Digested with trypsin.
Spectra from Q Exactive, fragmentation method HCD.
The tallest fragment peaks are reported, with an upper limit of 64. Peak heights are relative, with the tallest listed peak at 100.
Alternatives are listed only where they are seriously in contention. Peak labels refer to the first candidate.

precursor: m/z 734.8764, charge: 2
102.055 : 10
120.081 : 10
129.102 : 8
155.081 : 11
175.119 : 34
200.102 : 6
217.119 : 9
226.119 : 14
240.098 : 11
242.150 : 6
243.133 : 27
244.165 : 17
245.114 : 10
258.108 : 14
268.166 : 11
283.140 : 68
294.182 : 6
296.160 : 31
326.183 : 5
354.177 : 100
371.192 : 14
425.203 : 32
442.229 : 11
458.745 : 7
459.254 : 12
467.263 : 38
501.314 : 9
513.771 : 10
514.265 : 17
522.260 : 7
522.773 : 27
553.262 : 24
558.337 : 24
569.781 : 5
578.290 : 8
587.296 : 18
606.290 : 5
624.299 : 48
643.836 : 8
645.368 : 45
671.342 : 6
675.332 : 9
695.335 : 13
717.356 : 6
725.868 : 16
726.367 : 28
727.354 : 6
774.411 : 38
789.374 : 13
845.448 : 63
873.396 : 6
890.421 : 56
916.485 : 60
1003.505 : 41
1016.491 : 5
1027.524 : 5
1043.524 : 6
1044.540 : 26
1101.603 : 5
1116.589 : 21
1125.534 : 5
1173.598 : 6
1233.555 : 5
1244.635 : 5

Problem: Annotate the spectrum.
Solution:
102.055 → imm(E)
155.081 → a2
175.119 → y1
200.102 → internal QA
240.098 → internal EQ-H2O
243.133 → internal LE
258.108 → internal EQ
268.166 → a3
296.160 → b3
371.192 → internal LEQ
425.203 → b4
442.229 → internal ALEQ
458.745 → y9++
501.314 → y4
513.771 → y10-H2O++
514.265 → y10-NH3++
522.773 → y10++
553.262 → b5
558.337 → y5
578.290 → y11-H2O++
587.296 → y11++
606.290 → b6-H2O
624.299 → b6
643.836 → y12++
645.368 → y6
695.335 → b7
725.868 → precursor-H2O++
726.367 → precursor-H2O++ iso1
774.411 → y7
845.448 → y8
916.485 → y9
1027.524 → y10-NH3
1044.540 → y10

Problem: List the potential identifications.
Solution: (-17.03)-QALEQAAESGPTKR
Certainty: 0.99
Competing matches: none

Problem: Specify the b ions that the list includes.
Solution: b3, b4, b5, b6 and b7.

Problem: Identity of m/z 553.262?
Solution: The ion b5 gives the peak at m/z 553.262; it corresponds to the first 5 residues (QALEQ), charge 1+.

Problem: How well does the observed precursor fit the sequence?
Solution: Theoretical m/z 734.8732; mass error +4.4 ppm.